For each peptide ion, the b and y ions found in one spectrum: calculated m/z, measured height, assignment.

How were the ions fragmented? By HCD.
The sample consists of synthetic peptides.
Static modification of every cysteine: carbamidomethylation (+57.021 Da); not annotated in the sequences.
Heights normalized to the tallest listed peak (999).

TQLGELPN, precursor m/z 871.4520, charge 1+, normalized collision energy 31
230.114 999 y(2)
343.198 330 y(3)
400.219 70 b(4)
529.262 270 y(5)
642.346 110 y(6)

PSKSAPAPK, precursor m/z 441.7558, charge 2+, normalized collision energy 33
147.113 190 y(1)
185.092 160 b(2)
244.166 999 y(2)
284.658 20 b(6)^2
313.187 150 b(3)
315.203 50 y(3)
320.177 20 b(7)^2
349.713 90 y(7)^2
368.703 20 b(8)^2
393.229 160 y(8)^2
400.219 50 b(4)
412.255 440 y(4)
471.256 90 b(5)
483.293 150 y(5)
568.309 40 b(6)
570.325 599 y(6)
639.346 210 b(7)
698.420 340 y(7)
785.452 759 y(8)

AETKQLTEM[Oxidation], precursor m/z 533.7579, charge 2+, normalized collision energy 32
166.053 999 y(1)
201.087 410 b(2)
295.096 220 y(2)
396.144 150 y(3)
558.288 150 b(5)
671.372 110 b(6)
765.381 110 y(6)
866.429 430 y(7)
901.463 120 b(8)

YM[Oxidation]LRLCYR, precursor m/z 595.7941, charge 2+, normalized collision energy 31
175.119 982 y(1)
311.106 344 b(2)
338.182 180 y(2)
384.203 65 y(5)^2
440.745 590 y(6)^2
498.213 279 y(3)
611.297 999 y(4)
853.406 279 b(6)
1016.469 147 b(7)

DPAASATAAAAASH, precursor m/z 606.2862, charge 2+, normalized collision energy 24
156.077 270 y(1)
213.087 210 b(2)
243.109 90 y(2)
284.124 689 b(3)
314.146 80 y(3)
355.161 709 b(4)
385.183 120 y(4)
442.193 290 b(5)
456.220 170 y(5)
500.246 20 y(12)^2
513.230 160 b(6)
527.257 250 y(6)
548.773 150 y(13)^2
598.294 310 y(7)
614.278 140 b(7)
685.315 60 b(8)
699.342 529 y(8)
756.352 70 b(9)
770.379 390 y(9)
827.389 40 b(10)
857.411 999 y(10)
898.427 30 b(11)
928.448 420 y(11)
999.485 120 y(12)

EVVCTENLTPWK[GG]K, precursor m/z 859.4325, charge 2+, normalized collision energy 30
147.113 30 y(1)
229.118 330 b(2)
328.187 80 b(3)
389.251 310 y(2)
488.217 30 b(4)
575.330 90 y(3)
589.265 20 b(5)
672.383 999 y(4)
695.843 40 y(10)^2
718.308 20 b(6)
745.377 80 y(11)^2
773.430 330 y(5)
832.351 20 b(7)
886.515 70 y(6)
945.435 40 b(8)
1000.557 140 y(7)
1046.482 30 b(9)
1129.600 120 y(8)
1230.648 170 y(9)
1390.678 160 y(10)
1489.747 60 y(11)

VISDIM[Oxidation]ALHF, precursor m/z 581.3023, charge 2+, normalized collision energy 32
166.086 20 y(1)
213.160 410 b(2)
300.192 40 b(3)
303.145 659 y(2)
374.197 30 y(6)^2
415.219 50 b(4)
416.229 120 y(3)
475.226 10 y(8)^2
487.266 130 y(4)
531.768 20 y(9)^2
634.302 180 y(5)
747.386 160 y(6)
862.413 120 y(7)
949.445 999 y(8)
1062.529 80 y(9)

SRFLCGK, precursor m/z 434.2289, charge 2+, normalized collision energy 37
147.113 579 y(1)
204.134 739 y(2)
244.140 649 b(2)
364.165 539 y(3)
390.713 20 y(6)^2
391.209 889 b(3)
477.249 110 y(4)
504.293 999 b(4)
624.317 240 y(5)
664.324 260 b(5)
721.345 330 b(6)

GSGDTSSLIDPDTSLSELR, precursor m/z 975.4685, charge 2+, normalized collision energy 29
175.119 30 y(1)
288.203 30 y(2)
317.109 20 b(4)
418.157 70 b(5)
504.278 70 y(4)
505.189 30 b(6)
617.362 30 y(5)
704.394 60 y(6)
705.305 130 b(8)
805.441 110 y(7)
818.389 90 b(9)
920.468 20 y(8)
933.416 130 b(10)
1017.521 999 y(9)
1132.548 729 y(10)
1245.632 430 y(11)
1358.716 130 y(12)
1445.748 130 y(13)
1532.780 30 y(14)

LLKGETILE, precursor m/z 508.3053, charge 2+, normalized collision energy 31
148.060 999 y(1)
227.175 100 b(2)
261.145 919 y(2)
321.695 30 b(6)^2
378.237 30 b(7)^2
412.292 30 b(4)
434.779 10 b(8)^2
541.334 100 b(5)
642.382 500 b(6)
661.340 20 y(6)
755.466 949 b(7)
789.435 180 y(7)
868.550 160 b(8)
902.519 40 y(8)

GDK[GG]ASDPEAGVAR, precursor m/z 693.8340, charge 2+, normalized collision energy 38
173.056 20 b(2)
175.119 90 y(1)
246.156 50 y(2)
402.246 50 y(4)
415.194 130 b(3)
473.283 140 y(5)
486.231 30 b(4)
602.326 30 y(6)
607.810 20 y(11)^2
699.378 999 y(7)
814.405 70 y(8)
901.437 280 y(9)
972.474 210 y(10)